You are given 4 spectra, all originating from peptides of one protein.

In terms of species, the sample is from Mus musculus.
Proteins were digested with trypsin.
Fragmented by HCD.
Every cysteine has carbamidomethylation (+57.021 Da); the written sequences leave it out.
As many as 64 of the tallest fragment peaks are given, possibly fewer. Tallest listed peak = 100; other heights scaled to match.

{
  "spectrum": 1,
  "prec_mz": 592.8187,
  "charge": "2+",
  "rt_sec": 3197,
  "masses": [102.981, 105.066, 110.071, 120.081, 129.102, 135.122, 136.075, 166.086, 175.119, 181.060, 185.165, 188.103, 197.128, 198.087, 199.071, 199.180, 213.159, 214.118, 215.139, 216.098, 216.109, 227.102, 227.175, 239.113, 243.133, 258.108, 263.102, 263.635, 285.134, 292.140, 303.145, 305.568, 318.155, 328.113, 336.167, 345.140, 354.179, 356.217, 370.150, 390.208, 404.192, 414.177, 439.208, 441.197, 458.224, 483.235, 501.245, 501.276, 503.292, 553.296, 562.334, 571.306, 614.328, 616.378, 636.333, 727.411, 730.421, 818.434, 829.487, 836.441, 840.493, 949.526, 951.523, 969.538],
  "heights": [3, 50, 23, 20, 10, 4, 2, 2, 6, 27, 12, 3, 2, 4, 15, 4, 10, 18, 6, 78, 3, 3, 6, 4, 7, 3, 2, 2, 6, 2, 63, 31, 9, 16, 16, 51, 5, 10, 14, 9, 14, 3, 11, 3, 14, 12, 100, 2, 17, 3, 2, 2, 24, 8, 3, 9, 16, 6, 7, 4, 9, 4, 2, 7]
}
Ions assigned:
166.086 → y1
303.145 → y2
404.192 → y3
501.245 → y4
614.328 → y5
727.411 → y6
840.493 → y7
969.538 → y8
216.098 → b2
345.140 → b3
458.224 → b4
571.306 → b5
285.134 → y2-H2O
483.235 → y4-H2O
951.523 → y8-H2O
198.087 → b2-H2O
199.071 → b2-NH3
328.113 → b3-NH3
441.197 → b4-NH3
553.296 → b5-H2O
501.276 → b9-H2O^2
188.103 → a2
199.180 → internal-IL-CO
215.139 → internal-EI-CO
227.175 → internal-IL
239.113 → internal-TH
243.133 → internal-EI
258.108 → internal-QE
318.155 → internal-PTH-H2O
336.167 → internal-PTH
356.217 → internal-EIL
110.071 → imm(H)
120.081 → imm(F)
ID: SQEILIPTHF
Match probability: 0.99
Not ruled out: none

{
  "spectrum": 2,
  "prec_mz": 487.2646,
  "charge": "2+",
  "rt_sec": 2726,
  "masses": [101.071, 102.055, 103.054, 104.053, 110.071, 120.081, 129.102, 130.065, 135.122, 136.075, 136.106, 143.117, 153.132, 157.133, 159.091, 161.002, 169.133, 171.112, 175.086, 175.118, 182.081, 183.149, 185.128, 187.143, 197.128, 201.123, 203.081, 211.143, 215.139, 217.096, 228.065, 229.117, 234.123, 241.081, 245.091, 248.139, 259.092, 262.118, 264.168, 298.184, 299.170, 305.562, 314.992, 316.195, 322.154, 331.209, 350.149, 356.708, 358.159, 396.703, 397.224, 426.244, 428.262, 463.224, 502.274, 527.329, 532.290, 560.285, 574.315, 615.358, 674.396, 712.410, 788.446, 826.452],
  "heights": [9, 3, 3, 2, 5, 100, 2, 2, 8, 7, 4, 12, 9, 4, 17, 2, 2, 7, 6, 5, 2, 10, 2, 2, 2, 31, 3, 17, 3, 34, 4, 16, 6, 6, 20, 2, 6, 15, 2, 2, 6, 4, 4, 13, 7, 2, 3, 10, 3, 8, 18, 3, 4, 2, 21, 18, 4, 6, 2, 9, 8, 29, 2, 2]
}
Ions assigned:
153.132 → y1
316.195 → y2
502.274 → y3
615.358 → y4
712.410 → y5
356.708 → y5^2
826.452 → y6
262.118 → b2
135.122 → y1-H2O
136.106 → y1-NH3
298.184 → y2-H2O
299.170 → y2-NH3
245.091 → b2-NH3
234.123 → a2
183.149 → internal-PL-CO
211.143 → internal-PL
322.154 → internal-WY-CO
350.149 → internal-WY
397.224 → internal-PLW
560.285 → internal-PLWY
120.081 → imm(F)
136.075 → imm(Y)
159.091 → imm(W)
ID: FNPLWYK(+6.02)
Match probability: 0.99
Not ruled out: none

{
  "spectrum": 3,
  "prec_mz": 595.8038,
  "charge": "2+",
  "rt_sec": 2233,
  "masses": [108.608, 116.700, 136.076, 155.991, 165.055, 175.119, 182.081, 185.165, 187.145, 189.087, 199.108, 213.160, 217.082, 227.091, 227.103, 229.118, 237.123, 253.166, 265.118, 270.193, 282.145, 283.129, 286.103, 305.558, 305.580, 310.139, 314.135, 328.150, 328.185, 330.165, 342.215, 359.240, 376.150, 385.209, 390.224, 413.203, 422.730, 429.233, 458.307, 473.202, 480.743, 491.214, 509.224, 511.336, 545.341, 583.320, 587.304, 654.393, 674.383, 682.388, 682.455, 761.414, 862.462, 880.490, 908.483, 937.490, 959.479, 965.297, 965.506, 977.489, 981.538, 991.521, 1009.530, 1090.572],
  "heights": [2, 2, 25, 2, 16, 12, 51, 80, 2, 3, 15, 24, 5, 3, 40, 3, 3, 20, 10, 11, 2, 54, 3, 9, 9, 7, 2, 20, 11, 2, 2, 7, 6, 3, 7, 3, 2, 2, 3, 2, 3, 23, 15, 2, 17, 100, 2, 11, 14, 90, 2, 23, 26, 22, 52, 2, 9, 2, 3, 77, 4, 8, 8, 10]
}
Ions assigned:
182.081 → y1
283.129 → y2
509.224 → y4
270.193 → b2
583.320 → b5
682.388 → b6
390.224 → b7^2
908.483 → b8
1009.530 → b9
265.118 → y2-H2O
491.214 → y4-H2O
253.166 → b2-NH3
991.521 → b9-H2O
654.393 → a6
880.490 → a8
981.538 → a9
189.087 → internal-TD-CO
199.108 → internal-PT
217.082 → internal-TD
227.103 → internal-PE
310.139 → internal-PET-H2O
314.135 → internal-PTD
328.150 → internal-PET
413.203 → internal-PTDV
136.076 → imm(Y)
ID: LRPTDVPETY
Match probability: 0.99
Not ruled out: none

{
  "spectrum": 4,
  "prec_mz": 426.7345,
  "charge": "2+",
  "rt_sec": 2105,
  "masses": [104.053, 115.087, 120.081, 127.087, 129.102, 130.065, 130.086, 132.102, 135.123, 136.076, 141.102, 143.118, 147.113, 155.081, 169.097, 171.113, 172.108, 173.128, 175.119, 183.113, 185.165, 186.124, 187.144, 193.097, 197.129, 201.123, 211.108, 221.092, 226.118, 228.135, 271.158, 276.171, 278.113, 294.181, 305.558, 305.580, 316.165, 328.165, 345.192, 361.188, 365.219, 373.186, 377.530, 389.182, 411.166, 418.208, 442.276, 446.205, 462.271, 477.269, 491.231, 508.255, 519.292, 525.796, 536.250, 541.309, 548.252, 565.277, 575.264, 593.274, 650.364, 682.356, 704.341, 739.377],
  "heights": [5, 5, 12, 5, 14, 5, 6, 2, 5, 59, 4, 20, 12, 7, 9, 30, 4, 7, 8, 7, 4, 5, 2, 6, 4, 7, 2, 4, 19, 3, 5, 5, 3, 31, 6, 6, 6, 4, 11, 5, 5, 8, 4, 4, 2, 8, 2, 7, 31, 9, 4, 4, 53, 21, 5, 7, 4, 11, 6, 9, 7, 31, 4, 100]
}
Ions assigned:
147.113 → y1
294.181 → y2
365.219 → y3
462.271 → y4
519.292 → y5
682.356 → y6
739.377 → y7
171.113 → b2
129.102 → y1-H2O
130.086 → y1-NH3
276.171 → y2-H2O
316.165 → b3-H2O
373.186 → b4-H2O
143.118 → a2
127.087 → internal-GP-CO
141.102 → internal-PA-CO
155.081 → internal-GP
169.097 → internal-PA
193.097 → internal-GY-CO
221.092 → internal-GY
226.118 → internal-GPA
278.113 → internal-GYG
389.182 → internal-YGPA
120.081 → imm(F)
136.076 → imm(Y)
ID: IGYGPAFK
Match probability: 0.99
Not ruled out: none

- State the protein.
  Ectonucleotide pyrophosphatase/phosphodiesterase family member 1 (Enpp1, P06802).

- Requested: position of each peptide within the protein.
  FNPLWYK (278-284), LRPTDVPETY (439-448), IGYGPAFK (531-538), SQEILIPTHF (803-812).

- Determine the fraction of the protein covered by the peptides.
  4% coverage, from 35 of 906 residues.